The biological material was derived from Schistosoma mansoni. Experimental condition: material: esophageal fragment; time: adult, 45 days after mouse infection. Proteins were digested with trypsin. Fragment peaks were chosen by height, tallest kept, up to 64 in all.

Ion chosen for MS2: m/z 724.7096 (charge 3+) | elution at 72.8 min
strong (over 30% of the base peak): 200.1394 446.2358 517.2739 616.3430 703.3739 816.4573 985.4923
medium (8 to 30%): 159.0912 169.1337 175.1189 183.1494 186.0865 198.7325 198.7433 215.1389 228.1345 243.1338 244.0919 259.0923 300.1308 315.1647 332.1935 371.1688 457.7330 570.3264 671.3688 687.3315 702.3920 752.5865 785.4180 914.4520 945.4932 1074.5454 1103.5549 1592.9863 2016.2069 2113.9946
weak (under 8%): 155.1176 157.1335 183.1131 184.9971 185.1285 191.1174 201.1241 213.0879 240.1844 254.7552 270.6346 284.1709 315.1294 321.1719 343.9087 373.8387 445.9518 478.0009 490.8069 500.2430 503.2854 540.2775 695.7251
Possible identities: {"NLKSDLNEALEELSVANNAK": 0.99}
Modified residues: none; Molecular formula: C91H154N26O35; Monoisotopic mass: 2171.1070 Da; Mass error: -0.0 ppm; Bond coverage: 13 of 19; Stretches of unproven order: N1-L2, K3-L6, N18-K20
Fragment assignments:
157.1335,int(AL-CO)
185.1285,int(AL)
186.0865,int(AN)
200.1394,a2
201.1241,y2-NH3
215.1389,int(LE-CO)
228.1345,b2
243.1338,int(LE)
244.0919,int(NE)
259.0923,int(EE)
300.1308,int(ANN)
315.1294,int(NEA)
315.1647,y3-NH3
332.1935,y3
371.1688,int(ANNA)
446.2358,y4
457.7330,b8^2+
500.2430,y5-NH3
517.2739,y5
540.2775,b5-H2O
616.3430,y6
671.3688,b6
703.3739,y7
785.4180,b7
816.4573,y8
914.4520,b8
945.4932,y9
985.4923,b9
1074.5454,y10